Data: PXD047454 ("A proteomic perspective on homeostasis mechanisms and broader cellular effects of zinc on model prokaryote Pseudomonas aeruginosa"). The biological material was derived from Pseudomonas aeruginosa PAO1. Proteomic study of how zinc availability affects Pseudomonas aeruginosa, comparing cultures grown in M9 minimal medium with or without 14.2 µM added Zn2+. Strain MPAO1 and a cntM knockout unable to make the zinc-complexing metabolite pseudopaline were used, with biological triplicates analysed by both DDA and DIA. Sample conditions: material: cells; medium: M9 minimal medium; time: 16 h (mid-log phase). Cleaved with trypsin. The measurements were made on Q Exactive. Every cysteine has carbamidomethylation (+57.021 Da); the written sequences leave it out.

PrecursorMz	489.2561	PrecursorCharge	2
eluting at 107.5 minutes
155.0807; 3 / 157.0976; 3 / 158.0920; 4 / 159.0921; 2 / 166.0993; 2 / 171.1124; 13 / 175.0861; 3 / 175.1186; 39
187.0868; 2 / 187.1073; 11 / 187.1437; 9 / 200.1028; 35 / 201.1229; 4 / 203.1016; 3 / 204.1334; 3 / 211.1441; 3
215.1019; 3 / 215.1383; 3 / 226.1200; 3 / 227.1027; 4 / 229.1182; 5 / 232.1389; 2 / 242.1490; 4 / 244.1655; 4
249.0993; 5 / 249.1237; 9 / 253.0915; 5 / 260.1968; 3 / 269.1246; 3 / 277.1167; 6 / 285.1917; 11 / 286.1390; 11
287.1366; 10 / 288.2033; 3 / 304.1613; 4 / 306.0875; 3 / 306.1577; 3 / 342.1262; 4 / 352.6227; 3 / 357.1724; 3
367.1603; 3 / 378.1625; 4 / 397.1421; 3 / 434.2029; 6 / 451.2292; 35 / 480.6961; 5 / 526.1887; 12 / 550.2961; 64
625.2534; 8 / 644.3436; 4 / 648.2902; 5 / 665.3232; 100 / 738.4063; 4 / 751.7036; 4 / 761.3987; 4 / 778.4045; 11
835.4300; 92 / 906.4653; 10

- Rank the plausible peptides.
  AAGLDVFER
Conf.: 0.99

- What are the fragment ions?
  y1-17 (158.0920), internal GL (171.1124), y1 (175.1186), internal DV-28 (187.1073), b3 (200.1028), internal LD-28 (201.1229), internal DV (215.1019), internal LD (229.1182), internal AGL (242.1490), internal FE-28 (249.1237), internal FE (277.1167), internal GLD (286.1390), y2-17 (287.1366), y2 (304.1613), y3-17 (434.2029), y3 (451.2292), y4 (550.2961), y5 (665.3232), y6 (778.4045), y7 (835.4300), y8 (906.4653)

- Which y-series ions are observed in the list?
  y1, y2, y3, y4, y5, y6, y7 and y8.

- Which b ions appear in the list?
  b3.

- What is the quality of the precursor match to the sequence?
  Theoretical m/z = 489.2562, thus error = -0.2 ppm.